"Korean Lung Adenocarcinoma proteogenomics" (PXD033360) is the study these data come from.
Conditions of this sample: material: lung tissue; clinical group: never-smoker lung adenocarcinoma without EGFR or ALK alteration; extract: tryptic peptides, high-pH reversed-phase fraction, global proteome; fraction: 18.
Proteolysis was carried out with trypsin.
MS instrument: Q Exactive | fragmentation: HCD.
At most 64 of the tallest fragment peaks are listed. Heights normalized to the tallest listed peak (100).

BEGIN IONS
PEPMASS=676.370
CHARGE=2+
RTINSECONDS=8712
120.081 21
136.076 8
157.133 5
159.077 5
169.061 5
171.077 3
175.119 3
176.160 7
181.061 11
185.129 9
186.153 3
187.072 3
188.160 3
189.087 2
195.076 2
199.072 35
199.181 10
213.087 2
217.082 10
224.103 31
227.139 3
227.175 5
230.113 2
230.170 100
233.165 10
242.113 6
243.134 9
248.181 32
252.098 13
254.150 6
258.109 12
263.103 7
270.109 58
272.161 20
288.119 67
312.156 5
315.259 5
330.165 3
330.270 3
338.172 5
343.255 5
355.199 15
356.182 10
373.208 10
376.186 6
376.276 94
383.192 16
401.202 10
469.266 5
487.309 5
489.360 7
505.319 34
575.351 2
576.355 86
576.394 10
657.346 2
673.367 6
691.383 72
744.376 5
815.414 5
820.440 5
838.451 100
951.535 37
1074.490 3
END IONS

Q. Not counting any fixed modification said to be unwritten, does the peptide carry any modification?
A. Reportable modification: yes; a TMT 6/10/11-plex tag on K10.

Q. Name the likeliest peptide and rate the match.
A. ESALLFDAEK[TMT6plex]
Conf.: 99%

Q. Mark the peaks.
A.
120.081  immonium F
157.133  int(AL-28)
159.077  int(SA)
185.129  int(AL)
187.072  int(DA)
189.087  a(2)
199.072  b(2)-18
199.181  int(LL-28)
217.082  b(2)
227.175  int(LL)
230.170  tag ion
254.150  int(SAL-18)
263.103  int(FD)
270.109  b(3)-18
272.161  int(SAL)
288.119  b(3)
373.208  a(4)
376.186  int(LFD)
376.276  y(1)
383.192  b(4)-18
401.202  b(4)
487.309  y(2)-18
505.319  y(2)
576.355  y(3)
673.367  y(4)-18
691.383  y(4)
820.440  y(5)-18
838.451  y(5)
951.535  y(6)

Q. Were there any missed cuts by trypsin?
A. No missed cleavages.

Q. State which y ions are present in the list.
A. y1, y2, y3, y4, y5 and y6.